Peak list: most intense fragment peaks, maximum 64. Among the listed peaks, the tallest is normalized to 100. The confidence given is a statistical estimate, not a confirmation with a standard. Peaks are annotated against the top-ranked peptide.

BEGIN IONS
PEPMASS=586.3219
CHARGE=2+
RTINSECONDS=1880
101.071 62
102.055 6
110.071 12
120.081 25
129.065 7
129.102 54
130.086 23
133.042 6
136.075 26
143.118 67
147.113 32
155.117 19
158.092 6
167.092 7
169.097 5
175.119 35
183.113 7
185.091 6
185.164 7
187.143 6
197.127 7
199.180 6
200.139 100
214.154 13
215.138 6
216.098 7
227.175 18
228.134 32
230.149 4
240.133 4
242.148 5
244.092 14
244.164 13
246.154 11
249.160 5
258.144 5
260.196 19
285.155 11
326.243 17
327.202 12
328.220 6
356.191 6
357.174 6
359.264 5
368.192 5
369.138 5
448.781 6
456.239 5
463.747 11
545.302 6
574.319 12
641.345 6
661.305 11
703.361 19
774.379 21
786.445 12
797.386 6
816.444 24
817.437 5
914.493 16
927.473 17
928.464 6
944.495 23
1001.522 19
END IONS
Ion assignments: 101.071 immonium Q, 102.055 immonium E, 143.118 a1, 158.092 y1-NH3, 175.119 y1, 230.149 a2, 240.133 b2-H2O, 246.154 y2, 258.144 b2, 368.192 b3-H2O, 545.302 y5, 786.445 y7, 914.493 y8, 1001.522 y9
Candidate: [Carbamidomethyl]-LSQLQVEAAR (confidence 0.70); else something else (confidence 0.30)

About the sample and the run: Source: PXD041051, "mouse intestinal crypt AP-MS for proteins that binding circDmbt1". Source species: Mus musculus. Sample conditions: material: intestinal crypt protein extract; treatment: circDmbt1 RNA probe pull-down; extract: biotin RNA probe pull-down eluate. Proteins were digested with trypsin. Acquisition details: instrument Q Exactive, fragmentation HCD.